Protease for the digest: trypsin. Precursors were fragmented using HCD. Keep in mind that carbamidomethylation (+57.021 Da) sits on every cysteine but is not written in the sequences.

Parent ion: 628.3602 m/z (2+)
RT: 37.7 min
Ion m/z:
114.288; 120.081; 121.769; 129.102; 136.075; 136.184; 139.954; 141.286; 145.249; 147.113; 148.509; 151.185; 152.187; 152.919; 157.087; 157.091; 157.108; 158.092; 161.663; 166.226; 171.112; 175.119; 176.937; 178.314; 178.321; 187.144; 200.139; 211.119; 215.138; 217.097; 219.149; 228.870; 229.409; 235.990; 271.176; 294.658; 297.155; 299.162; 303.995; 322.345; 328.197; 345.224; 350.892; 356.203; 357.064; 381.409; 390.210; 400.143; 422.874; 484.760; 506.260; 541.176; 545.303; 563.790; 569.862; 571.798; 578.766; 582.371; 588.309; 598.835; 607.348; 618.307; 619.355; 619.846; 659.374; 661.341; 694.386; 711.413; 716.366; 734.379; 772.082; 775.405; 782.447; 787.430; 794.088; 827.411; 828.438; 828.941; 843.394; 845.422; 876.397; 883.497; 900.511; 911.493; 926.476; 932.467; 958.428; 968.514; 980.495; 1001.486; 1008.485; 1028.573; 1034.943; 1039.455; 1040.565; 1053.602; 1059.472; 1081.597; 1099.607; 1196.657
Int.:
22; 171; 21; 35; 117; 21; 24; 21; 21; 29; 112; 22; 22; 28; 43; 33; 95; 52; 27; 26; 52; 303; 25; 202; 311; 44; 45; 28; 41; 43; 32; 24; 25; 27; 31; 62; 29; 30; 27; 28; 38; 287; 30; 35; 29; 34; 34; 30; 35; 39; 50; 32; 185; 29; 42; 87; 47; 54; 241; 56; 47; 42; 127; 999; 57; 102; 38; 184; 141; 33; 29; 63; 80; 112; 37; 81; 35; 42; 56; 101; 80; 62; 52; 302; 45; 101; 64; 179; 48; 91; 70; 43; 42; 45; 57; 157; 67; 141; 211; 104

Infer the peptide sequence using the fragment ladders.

The precursor, m/z 628.3602 with charge state 2+, has neutral mass 1254.706 Da.

y series (read from the C-terminus; start 19.018, water plus a proton):
y1 175.119: +156.101 = R
y3 345.224: +170.105 = a gap, perhaps A + V, or G + L/I
y5 545.303: +200.079 = a gap, perhaps A + E
y7 787.430: +242.127 = a gap, perhaps E + L/I, or K + N
y8 900.511: +113.081 = L/I
y9 1028.573: +128.062 = Q
y10 1099.607: +71.034 = A
From the final y ion to the whole peptide (MH+): 156.11 = R

Take a proton (1.007) as the start and read the b series from the N-terminus:
b(n) 356.203: +355.196 = an unassigned stretch
b(n) 582.371: +226.168 = tentatively L/I + L/I
b(n) 711.413: +129.042 = E
b(n) 782.447: +71.034 = A
b(n) 911.493: +129.046 = E
b(n) 968.514: +57.021 = G
b(n) 1081.597: +113.083 = L/I
End of the b ladder to MH+ - H2O: 156.11 = R

From b 582.371, y 787.430 and the neutral mass: 113.08 = L/I

Answer: the peptide is RAQILEAEGLR, with calculated mass 1254.704 Da. The ladders do not distinguish L from I.

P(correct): 0.99
Fragment annotation: [(157.11, "y1-H2O"), (158.09, "y1-NH3"), (171.11, "GL internal"), (175.12, "y1"), (211.12, "b2-NH3"), (271.18, "y2-NH3"), (328.20, "y3-NH3"), (345.22, "y3"), (356.20, "b3"), (484.76, "b9++"), (545.30, "y5"), (582.37, "b5"), (619.36, "precursor-H2O++"), (619.85, "precursor-NH3++"), (694.39, "b6-NH3"), (711.41, "b6"), (782.45, "b7"), (787.43, "y7"), (883.50, "a8"), (900.51, "y8"), (911.49, "b8"), (968.51, "b9"), (1028.57, "y9"), (1053.60, "a10"), (1081.60, "b10"), (1099.61, "y10")]